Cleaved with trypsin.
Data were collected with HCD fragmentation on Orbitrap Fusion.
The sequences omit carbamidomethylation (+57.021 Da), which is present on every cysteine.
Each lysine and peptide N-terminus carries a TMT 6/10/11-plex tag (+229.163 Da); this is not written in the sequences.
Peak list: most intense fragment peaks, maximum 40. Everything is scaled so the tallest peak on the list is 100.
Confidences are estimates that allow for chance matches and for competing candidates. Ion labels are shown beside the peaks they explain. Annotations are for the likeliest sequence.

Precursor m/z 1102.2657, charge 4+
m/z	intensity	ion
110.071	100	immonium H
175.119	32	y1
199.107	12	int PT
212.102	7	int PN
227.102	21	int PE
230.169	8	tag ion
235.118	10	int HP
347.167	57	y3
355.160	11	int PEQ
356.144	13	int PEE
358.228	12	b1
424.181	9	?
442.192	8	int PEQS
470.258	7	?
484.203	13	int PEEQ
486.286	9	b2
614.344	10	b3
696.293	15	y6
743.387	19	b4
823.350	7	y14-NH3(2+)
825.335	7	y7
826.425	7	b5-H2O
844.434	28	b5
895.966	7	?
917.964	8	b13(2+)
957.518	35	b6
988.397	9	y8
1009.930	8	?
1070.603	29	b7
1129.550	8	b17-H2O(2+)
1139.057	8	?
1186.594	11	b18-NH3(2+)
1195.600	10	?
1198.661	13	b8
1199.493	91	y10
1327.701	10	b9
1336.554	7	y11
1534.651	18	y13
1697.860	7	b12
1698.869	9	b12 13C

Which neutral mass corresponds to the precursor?
The calculation (m/z − 1.00728) × 4 returns 4405.034 Da.

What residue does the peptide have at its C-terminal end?
Arginine, i.e. R.

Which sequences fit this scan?
QQQETLLQENQQHPEQSLPEEQPTHPNYEAYDGDR
Match confidence: 99%
Competing matches: none

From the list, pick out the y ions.
y1, y3, y6, y7, y8, y10, y11 and y13.